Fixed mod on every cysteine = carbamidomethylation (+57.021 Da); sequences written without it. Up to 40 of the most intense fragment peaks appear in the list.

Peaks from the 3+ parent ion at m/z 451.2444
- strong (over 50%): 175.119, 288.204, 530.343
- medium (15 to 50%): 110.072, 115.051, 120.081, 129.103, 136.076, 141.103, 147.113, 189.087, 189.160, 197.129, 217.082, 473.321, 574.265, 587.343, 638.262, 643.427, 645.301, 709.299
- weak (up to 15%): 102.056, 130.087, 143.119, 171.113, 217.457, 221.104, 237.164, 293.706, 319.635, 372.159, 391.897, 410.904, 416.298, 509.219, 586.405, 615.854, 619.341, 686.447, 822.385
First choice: (pyro)-QLM(ox)HEALK(gg)LR [high, 99%]
Modifications: cyclisation to pyroglutamate on the N-terminus, oxidation on M3 and a diglycine remnant of ubiquitin on K8
Theoretical neutral mass: 1350.7078 Da
Bonds covered: 7 of 9
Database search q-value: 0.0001
Source protein: Mediator of RNA polymerase II transcription subunit 12 (MED12, Q93074)
Location: 1527-1536
Organism: Homo sapiens
Ion assignments: {"288.204": "y(2)", "530.343": "y(3)", "175.119": "y(1)", "709.299": "b(6)", "110.072": "immonium H", "638.262": "b(5)", "197.129": "a(2)", "645.301": "b(6)-CH4SO", "643.427": "y(4)", "574.265": "b(5)-CH4SO", "509.219": "b(4)", "102.056": "immonium E", "822.385": "b(7)", "372.159": "b(3)", "319.635": "b(5)++"}

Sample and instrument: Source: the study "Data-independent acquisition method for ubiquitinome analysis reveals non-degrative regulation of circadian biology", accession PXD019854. Taxon: Homo sapiens. The study develops a data-independent acquisition workflow for antibody-enriched diGly (ubiquitin remnant) peptides and applies it to TNF signaling and the circadian ubiquitinome in human cell lines. Recorded for this sample: strain: U2OS; material: cells; treatment: MG132 (proteasome inhibitor); dose: 10 µM; time: 4 h; medium: DMEM with 10% fetal bovine serum; extract: diGly (K-ε-GG) antibody enrichment; fraction: pool P2. Enzymatic digestion was performed using trypsin. Note that the data were acquired on Q Exactive with HCD fragmentation.